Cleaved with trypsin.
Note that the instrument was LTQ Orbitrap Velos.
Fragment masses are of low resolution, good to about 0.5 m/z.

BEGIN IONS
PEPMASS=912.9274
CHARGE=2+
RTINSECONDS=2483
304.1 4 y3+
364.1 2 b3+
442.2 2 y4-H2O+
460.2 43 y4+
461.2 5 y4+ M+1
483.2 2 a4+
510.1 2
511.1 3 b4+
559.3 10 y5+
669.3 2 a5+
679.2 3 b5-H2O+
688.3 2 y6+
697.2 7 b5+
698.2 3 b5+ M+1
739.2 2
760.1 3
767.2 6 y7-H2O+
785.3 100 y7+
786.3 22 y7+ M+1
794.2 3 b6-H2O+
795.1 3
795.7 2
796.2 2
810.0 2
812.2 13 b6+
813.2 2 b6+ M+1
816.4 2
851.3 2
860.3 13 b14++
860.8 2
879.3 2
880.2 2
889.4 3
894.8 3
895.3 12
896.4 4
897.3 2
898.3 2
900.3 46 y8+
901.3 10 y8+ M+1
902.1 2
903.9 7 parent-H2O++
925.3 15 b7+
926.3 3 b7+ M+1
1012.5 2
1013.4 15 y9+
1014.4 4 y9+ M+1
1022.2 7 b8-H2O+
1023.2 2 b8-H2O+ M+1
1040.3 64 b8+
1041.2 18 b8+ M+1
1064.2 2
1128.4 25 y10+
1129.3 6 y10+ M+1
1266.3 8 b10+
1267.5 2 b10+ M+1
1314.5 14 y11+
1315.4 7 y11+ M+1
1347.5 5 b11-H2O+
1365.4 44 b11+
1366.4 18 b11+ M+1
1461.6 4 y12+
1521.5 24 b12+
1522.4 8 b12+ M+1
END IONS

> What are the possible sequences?
FSEFWDLDPEVRPTS
Estimated confidence: 0.99
Lower-ranked matches: none in contention

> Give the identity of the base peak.
The peak at m/z 785.3 belongs to y7+, i.e. the last 7 residues (PEVRPTS), charge 1+.

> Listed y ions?
y3, y4, y5, y6, y7, y8, y9, y10, y11 and y12.